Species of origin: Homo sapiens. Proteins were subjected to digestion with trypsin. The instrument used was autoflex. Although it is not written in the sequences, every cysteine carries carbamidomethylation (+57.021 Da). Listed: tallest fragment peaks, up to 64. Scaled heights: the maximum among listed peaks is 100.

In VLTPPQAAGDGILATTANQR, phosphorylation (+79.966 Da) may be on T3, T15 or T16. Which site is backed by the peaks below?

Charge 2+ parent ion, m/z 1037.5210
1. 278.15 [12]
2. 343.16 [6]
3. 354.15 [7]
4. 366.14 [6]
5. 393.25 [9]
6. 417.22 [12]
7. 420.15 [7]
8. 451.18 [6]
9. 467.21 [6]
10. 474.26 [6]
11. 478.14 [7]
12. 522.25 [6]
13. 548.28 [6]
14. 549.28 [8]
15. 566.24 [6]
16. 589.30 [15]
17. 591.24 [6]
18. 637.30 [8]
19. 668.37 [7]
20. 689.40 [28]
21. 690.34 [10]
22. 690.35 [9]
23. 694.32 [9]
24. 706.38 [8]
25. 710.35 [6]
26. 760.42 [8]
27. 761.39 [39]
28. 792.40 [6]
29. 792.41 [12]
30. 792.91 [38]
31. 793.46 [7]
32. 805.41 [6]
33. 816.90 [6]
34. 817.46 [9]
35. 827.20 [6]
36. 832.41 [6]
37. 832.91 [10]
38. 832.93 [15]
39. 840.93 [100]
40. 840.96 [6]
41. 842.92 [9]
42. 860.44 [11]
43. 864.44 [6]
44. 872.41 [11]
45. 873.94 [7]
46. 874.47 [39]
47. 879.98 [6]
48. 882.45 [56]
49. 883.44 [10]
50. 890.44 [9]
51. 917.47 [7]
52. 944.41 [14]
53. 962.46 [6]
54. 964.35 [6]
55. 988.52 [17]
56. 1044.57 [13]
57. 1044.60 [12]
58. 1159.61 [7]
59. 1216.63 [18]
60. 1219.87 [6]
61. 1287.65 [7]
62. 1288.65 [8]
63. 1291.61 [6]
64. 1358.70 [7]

The ions y7 at 761.39, y17++ at 840.93 and y8 at 874.47 fit T3 and not T15. What is seen for y7 at 761.39, y17++ at 840.93 and y8 at 874.47 fits T3 and does not fit T16. The modification is assigned to T3: VLT[Phospho]PPQAAGDGILATTANQR.

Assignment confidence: confident
Assigned peaks:
- internal-GDGI, 343.16
- b4-H3PO4, 393.25
- y3, 417.22
- y5, 589.30
- b7-H3PO4, 689.40
- y6, 690.35
- b8-H3PO4, 760.42
- y7, 761.39
- y16++, 792.41
- b9-H3PO4, 817.46
- y17-NH3++, 832.41
- y17-NH3++ isotope, 832.91
- y17++, 840.93
- y8, 874.47
- y18-H3PO4++, 882.45
- prec-H3PO4++, 988.52
- y10, 1044.57
- y11, 1159.61
- y12, 1216.63
- y13, 1287.65
- y13 isotope, 1288.65
- y14, 1358.70